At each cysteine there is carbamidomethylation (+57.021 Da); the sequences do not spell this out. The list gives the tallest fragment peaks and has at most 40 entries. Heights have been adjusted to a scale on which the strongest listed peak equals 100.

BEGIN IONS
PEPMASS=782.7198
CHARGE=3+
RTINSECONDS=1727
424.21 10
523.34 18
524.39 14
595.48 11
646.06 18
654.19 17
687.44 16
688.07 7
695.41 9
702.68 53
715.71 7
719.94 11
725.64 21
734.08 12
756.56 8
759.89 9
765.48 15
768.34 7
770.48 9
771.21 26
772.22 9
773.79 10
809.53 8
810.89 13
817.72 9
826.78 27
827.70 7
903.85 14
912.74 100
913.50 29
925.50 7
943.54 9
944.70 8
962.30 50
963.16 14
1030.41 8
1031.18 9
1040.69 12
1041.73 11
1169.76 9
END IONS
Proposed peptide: ATNHVGDFTPHECATLAHVLR
Estimated probability: 0.99
Mods: only the fixed ones
Explained intensity: 60%
Backbone bonds with an ion: 10 of 20
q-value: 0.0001
Precursor neutral mass: 2345.138 Da
Marked peaks: b(4) = 424.21, b(5) = 523.34, y(4) = 524.39, y(5) = 595.48, y(18)+++ or b(19)+++ = 687.44, b(7) = 695.41, y(12)++ = 702.68, y(19)+++ or b(13)-NH3++ = 725.64, b(13)++ = 734.08, y(7) = 809.53, b(15)-H2O++ = 810.89, y(14)++ = 826.78, y(16)++ = 912.74, b(9)-H2O = 925.50, b(9) = 943.54, y(17)++ = 962.30, y(9) = 1040.69, y(10) = 1169.76

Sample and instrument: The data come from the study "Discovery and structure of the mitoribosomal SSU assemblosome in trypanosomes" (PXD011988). Source organism: Trypanosoma brucei brucei TREU927. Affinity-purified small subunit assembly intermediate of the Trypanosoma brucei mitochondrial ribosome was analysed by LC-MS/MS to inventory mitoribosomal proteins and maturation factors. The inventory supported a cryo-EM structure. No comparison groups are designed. Sample details: strain: TREU927; material: affinity-purified mitoribosomal small subunit assembly intermediate. Cleavage enzyme: trypsin. Source instrument: LTQ Orbitrap Elite. Fragment masses are of low resolution, good to about 0.5 m/z.